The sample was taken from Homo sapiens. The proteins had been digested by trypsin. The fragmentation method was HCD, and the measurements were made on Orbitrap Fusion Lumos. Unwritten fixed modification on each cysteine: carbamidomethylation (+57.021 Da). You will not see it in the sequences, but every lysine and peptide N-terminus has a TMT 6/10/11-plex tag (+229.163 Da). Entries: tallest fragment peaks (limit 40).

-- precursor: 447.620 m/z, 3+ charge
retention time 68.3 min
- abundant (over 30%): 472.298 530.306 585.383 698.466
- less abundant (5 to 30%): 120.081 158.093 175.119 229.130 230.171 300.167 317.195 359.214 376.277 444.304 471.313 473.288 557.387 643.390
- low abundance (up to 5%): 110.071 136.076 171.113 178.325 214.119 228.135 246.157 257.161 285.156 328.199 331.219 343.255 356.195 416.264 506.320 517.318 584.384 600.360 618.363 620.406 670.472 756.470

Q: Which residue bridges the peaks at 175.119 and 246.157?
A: It works out to 71.038, which fits alanine (A) (residue mass 71.037).

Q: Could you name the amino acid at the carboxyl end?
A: That is arginine (R).

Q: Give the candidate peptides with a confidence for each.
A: ELLIIGGVAAR
Match confidence: 99%

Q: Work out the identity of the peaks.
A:
- y1-NH3, 158.093
- int(IG), 171.113
- y1, 175.119
- int(GGV), 214.119
- int(IGG), 228.135
- y2-NH3, 229.130
- tag ion, 230.171
- y2, 246.157
- int(GGVA), 285.156
- y3-NH3, 300.167
- y3, 317.195
- a1, 331.219
- b1, 359.214
- y4, 416.264
- a2, 444.304
- b2, 472.298
- y5, 473.288
- y6, 530.306
- a3, 557.387
- b3, 585.383
- y7, 643.390
- a4, 670.472
- b4, 698.466
- y8, 756.470

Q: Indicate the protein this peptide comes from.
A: ATP-dependent RNA helicase DDX1 (DDX1, Q92499), residues 320 to 330.

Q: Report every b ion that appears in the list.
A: b1, b2, b3 and b4.

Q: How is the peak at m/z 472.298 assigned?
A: That's b2 at m/z 472.298, in other words the first 2 residues (EL), charge 1+.

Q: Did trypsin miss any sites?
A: Missed sites: 0.